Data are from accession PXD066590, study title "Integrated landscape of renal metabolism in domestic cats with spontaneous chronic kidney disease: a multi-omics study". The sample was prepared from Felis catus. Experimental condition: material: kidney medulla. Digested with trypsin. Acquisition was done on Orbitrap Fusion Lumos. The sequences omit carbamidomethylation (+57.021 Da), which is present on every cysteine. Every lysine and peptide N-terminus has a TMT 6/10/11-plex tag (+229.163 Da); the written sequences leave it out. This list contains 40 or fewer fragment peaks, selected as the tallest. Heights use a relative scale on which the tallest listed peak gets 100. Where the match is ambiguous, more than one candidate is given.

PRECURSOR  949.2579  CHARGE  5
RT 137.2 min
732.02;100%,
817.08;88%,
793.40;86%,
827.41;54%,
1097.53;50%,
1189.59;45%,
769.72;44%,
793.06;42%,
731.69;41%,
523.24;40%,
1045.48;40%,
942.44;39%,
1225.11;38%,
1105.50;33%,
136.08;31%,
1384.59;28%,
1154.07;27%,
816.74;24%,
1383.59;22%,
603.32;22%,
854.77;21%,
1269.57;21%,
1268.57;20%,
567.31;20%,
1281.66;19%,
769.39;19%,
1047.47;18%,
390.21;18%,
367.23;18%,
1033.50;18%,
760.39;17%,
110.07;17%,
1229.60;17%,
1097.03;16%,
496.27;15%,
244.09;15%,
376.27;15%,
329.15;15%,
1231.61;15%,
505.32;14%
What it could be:
1. HEAFESDLAAHQ[+0.9840]DRVEQIAAIAQELNELDYYDSHNVNTR [75%]
2. HEAFESDLAAHQDRVEQ[+0.9840]IAAIAQELNELDYYDSHNVNTR [5%]
The fragments leave the site open.
Marked peaks for the leading candidate: b(17)+++ 732.02 | b(20)+++ 817.08 | b(19)+++ 793.40 | y(7)+ 827.41 | b(17)++ 1097.53 | b(19)++ 1189.59 | b(18)+++ 769.72 | b(7)++ 523.24 | b(7)+ 1045.48 | y(8)+ 942.44 | b(20)++ 1225.11 | y(9)+ 1105.50 | imm. Y 136.08 | y(11)+ isotope 1384.59 | b(18)++ 1154.07 | y(11)+ 1383.59 | y(5)+ 603.32 | b(21)+++ 854.77 | y(10)+ isotope 1269.57 | y(10)+ 1268.57 | b(3)+ 567.31 | b(21)++ 1281.66 | y(3)+ 390.21 | b(1)+ 367.23 | b(16)++ 1033.50 | imm. H 110.07 | b(9)+ 1229.60 | b(2)+ 496.27 | internal NE 244.09 | internal AQE 329.15